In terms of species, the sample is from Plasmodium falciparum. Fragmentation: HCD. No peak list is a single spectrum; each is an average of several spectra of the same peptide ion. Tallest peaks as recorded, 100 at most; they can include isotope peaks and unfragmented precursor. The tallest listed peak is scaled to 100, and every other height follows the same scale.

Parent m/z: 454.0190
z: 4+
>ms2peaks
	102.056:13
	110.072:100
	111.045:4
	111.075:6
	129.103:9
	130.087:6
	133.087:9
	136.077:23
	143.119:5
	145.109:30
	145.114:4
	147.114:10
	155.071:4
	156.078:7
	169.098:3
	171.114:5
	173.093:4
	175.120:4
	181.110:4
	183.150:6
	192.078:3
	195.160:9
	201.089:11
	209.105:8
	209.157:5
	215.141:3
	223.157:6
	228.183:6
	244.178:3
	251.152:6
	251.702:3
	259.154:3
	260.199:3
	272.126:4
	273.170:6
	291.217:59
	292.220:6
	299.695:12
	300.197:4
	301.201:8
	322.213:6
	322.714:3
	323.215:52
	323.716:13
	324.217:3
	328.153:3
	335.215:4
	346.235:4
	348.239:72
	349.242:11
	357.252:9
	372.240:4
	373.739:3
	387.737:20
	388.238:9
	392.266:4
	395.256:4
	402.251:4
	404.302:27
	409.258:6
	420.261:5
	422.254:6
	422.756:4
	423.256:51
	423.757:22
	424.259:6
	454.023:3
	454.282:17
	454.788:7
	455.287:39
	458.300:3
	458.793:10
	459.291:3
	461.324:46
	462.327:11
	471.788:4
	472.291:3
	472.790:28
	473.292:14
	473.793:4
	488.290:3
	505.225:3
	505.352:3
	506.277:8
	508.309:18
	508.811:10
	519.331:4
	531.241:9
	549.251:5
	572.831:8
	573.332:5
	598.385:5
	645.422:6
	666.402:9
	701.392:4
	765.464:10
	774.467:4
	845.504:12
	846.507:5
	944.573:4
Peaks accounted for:
- 291.217: y1 +K[iTRAQ4plex]
- 348.239: y2 +G
- 461.324: y3 +L
- 598.385: y4 +H
- 299.695: y4²⁺
- 335.215: y5²⁺ +A
- 209.157: b1²⁺ +[iTRAQ4plex]-K[iTRAQ4plex]
- 645.422: b3 +LD
- 323.215: b3²⁺
- 774.467: b4 +E
- 387.737: b4²⁺
- 845.504: b5 +A
- 423.256: b5²⁺
- 944.573: b6 +V
- 472.790: b6²⁺
- 508.309: b7²⁺ +A
- 572.831: b8²⁺ +E
- 454.023: p⁴⁺
- 143.119: int AV-CO
- 171.114: int AV
- 173.093: int EA-CO
- 181.110: int AH-CO
- 201.089: int EA
- 209.105: int AH
- 223.157: int HL-CO
- 251.152: int HL
- 272.126: int AEA
- 102.056: immonium E
- 110.072: immonium H
- 145.109: intact tag
- 111.075: immonium H iso1
- 292.220: y1 iso1
- 300.197: y4²⁺ iso1
- 323.716: b3²⁺ iso1
- 324.217: b3²⁺ iso2
- 349.242: y2 iso1
- 388.238: b4²⁺ iso1
- 423.757: b5²⁺ iso1
- 424.259: b5²⁺ iso2
- 462.327: y3 iso1
- 473.292: b6²⁺ iso1
- 473.793: b6²⁺ iso2
- 508.811: b7²⁺ iso1
- 573.332: b8²⁺ iso1
- 846.507: b5 iso1
ID: [iTRAQ4plex]-K[iTRAQ4plex]LDEAVAEAHLGK[iTRAQ4plex] - secure
Modifications: an iTRAQ 4-plex tag on the N-terminus, an iTRAQ 4-plex tag on K1 and an iTRAQ 4-plex tag on K13
Elemental formula: C72[13C]9H137N20[15N]3O23
Explained intensity: 66%
Bond coverage: 11 of 12
Order not fixed by the main ion series: L2-D3